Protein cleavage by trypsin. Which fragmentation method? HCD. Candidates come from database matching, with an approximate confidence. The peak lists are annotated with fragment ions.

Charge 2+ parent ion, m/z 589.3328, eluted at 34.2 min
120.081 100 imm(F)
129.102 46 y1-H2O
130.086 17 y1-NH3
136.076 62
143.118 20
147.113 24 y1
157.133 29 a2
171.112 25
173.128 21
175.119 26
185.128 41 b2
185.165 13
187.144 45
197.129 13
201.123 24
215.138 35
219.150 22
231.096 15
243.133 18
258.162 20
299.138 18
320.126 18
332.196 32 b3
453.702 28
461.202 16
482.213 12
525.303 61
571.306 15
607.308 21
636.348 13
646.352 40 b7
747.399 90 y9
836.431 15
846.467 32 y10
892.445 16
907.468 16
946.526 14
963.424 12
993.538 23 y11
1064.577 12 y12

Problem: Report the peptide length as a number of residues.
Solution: Residues: 13.

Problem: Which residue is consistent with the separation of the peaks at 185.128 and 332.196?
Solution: The observed gap, 147.068, agrees with the residue mass of phenylalanine (F), 147.068.

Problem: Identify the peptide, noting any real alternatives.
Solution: IAFVTGGGTGLGK
Confidence: almost certain

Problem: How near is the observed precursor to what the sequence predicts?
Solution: Against the calculated m/z of 589.3324, the error is +0.7 ppm.

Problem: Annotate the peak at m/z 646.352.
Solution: It is b7 at m/z 646.352: the first 7 residues (IAFVTGG), charge 1+.

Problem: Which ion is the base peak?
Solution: The ion imm(F) accounts for m/z 120.081: the immonium ion of phenylalanine.